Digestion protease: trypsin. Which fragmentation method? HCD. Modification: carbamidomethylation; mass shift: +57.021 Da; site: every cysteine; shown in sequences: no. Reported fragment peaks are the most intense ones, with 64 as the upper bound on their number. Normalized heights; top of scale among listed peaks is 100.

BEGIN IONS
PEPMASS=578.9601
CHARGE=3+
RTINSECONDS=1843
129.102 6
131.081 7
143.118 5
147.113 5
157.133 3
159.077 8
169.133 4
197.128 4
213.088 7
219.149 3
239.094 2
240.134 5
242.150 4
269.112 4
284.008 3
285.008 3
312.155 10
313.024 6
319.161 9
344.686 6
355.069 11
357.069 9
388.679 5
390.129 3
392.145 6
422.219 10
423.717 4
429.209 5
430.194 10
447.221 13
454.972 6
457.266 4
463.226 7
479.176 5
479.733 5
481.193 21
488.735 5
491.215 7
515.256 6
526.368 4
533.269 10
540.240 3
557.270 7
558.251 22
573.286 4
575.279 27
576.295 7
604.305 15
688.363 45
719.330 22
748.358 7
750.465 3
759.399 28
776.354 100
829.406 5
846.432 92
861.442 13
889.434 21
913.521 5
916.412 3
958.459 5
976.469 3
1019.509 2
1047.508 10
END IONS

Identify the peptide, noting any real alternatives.
1) TRSTSAN[Deamidated]GISAIQQGDK (confidence 0.99)

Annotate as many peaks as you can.
y1-H2O 129.102
internal-SA-CO 131.081
y1 147.113
internal-SA 159.077
internal-IQ 242.150
y3 319.161
y6^2 344.686
b8^2 388.679
y8^2 423.717
b4-NH3 429.209
y4-NH3 430.194
y4 447.221
b10-H2O^2 479.733
b10^2 488.735
b5-H2O 515.256
b5 533.269
y5-H2O 557.270
y5-NH3 558.251
parent-NH3^3 573.286
y5 575.279
b6 604.305
y6 688.363
b7 719.330
a8 748.358
y7 759.399
b8 776.354
y8-NH3 829.406
y8 846.432
a9 861.442
b9 889.434
b10-H2O 958.459
b10 976.469
a11 1019.509
b11 1047.508